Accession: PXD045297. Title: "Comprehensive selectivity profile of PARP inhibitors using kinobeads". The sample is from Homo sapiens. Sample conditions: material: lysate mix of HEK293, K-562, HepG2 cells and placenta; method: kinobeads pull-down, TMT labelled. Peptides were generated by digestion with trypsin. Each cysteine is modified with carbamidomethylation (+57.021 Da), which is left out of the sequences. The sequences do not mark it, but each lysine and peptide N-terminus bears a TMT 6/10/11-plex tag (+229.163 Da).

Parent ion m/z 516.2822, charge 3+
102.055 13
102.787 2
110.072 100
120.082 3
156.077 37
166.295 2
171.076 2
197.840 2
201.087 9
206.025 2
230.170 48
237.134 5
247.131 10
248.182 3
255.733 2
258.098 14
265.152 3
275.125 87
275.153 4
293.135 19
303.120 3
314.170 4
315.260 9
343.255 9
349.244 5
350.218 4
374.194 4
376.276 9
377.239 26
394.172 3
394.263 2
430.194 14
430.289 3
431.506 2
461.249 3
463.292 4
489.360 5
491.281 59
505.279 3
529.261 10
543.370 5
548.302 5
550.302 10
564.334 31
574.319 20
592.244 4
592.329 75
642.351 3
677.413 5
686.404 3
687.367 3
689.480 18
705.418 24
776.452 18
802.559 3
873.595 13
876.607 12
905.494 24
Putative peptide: FNTLAELVHHH (confidence 99%)
Modifications: only the fixed ones
Precursor error: -0.5 ppm
Backbone bonds with an ion: 10 of 10
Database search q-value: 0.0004
Stretches of unproven order: none
Fragment assignments:
  102.055 imm E
  110.072 imm H
  120.082 imm F
  156.077 y1
  201.087 int. AE
  230.170 intact tag
  237.134 int. VH
  275.125 y2-H2O
  293.135 y2
  314.170 int. LAE
  349.244 a1
  350.218 int. LVH
  374.194 int. VHH
  377.239 b1
  430.194 y3
  463.292 a2
  491.281 b2
  529.261 y4
  564.334 a3
  574.319 b3-H2O
  592.329 b3
  642.351 y5
  705.418 b4
  776.452 b5
  905.494 b6